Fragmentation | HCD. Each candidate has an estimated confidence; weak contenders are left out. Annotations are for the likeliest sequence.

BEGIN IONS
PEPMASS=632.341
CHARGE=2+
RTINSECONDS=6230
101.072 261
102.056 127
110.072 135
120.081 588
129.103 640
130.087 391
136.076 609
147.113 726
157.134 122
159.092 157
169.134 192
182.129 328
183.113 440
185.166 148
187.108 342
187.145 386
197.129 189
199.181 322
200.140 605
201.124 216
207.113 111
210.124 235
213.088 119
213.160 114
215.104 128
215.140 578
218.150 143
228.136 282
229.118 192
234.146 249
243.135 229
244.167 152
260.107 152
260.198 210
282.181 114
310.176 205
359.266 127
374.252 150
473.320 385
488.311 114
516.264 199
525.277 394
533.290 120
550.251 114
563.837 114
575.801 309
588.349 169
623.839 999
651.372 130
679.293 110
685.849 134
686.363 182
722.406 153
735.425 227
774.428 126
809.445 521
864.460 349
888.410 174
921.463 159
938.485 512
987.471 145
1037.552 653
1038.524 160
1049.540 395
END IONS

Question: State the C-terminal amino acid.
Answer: Lysine [K].

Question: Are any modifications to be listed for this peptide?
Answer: No reportable modification.

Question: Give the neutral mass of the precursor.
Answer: The calculation (m/z − 1.00728) × 2 returns 1262.667 Da.

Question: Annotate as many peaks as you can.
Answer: {"y1 +K": 147.11, "y2 +A": 218.15, "y3 +R": 374.25, "y4 +V": 473.32, "y5 +D": 588.35, "y7 +EF": 864.46, "y9 +GQ": 1049.54, "y9++": 525.28, "y10++ +T": 575.80, "b2 +LT": 215.14, "y1-H2O": 129.10, "y1-NH3": 130.09, "y2-H2O": 200.14, "y2-NH3": 201.12, "y9-H2O++": 516.26, "b2-H2O": 197.13, "a2": 187.15, "a3": 244.17, "imm(Q)": 101.07, "imm(E)": 102.06, "imm(F)": 120.08}

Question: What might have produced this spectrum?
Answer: LTGQEFDVRAK
Confidence: 99%
Alternative assignments: nothing close

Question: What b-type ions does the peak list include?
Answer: b2.

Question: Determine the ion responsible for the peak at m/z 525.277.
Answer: The signal at m/z 525.277 is annotated y9++: the last 9 residues (GQEFDVRAK), charge 2+.